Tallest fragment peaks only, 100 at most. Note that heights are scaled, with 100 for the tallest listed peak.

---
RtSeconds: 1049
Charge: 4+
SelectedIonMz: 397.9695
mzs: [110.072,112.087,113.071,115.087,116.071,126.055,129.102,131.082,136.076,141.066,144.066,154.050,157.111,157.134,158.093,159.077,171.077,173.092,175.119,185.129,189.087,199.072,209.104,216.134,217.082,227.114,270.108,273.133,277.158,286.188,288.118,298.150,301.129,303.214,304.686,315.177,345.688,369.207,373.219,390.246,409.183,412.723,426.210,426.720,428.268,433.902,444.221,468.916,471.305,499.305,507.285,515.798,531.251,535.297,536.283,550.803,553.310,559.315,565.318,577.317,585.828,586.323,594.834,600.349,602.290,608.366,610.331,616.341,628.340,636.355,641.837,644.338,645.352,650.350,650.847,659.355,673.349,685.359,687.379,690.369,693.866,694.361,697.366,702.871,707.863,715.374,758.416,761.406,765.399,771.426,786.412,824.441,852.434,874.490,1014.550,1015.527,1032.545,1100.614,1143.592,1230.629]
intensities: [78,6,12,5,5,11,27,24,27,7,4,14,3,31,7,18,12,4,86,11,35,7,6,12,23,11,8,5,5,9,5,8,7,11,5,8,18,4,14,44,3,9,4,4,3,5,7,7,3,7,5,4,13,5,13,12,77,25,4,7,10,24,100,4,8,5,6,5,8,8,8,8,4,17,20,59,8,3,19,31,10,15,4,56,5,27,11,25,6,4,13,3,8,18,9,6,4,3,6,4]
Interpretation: IASEASRLAHYSKR [almost certain]
Molecular formula: C68H113N23O21
Monoisotopic mass: 1587.8481 Da
Explained intensity: 76%
Backbone bonds with an ion: 12 of 13
Observed mass: 1587.849 Da
Residues the ladder does not order: I1-A2
Identified fragments: immonium H (110.072) | immonium R-NH3 (112.087) | int. AS-CO (131.082) | immonium Y (136.076) | int. AS-H2O (141.066) | a2 (157.134) | y1-NH3 (158.093) | int. AS (159.077) | y1 (175.119) | b2 (185.129) | int. SE-CO (189.087) | int. SE-H2O (199.072) | int. AH (209.104) | int. SK (216.134) | int. SE (217.082) | int. ASE-H2O (270.108) | int. HY-CO (273.133) | y4++ (277.158) | y2-NH3 (286.188) | int. ASE (288.118) | int. HY (301.129) | y2 (303.214) | int. ASR (315.177) | y5++ (345.688) | y3 (390.246) | int. EASR (444.221) | y12+++ (468.916) | y8-NH3++ (507.285) | y8++ (515.798) | y4-H2O (535.297) | y4-NH3 (536.283) | y9-NH3++ (550.803) | y4 (553.310) | y9++ (559.315) | y10-H2O++ (585.828) | y10-NH3++ (586.323) | y10++ (594.834) | y11-H2O++ (650.350) | y11-NH3++ (650.847) | y11++ (659.355) | y5-NH3 (673.349) | a7 (687.379) | y5 (690.369) | y12-H2O++ (693.866) | y12-NH3++ (694.361) | b7-H2O (697.366) | y12++ (702.871) | b7 (715.374) | y6 (761.406) | y7 (874.490)

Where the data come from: Experimental condition: run type: standard. Fragmented by HCD. These are synthetic peptides, not a digest.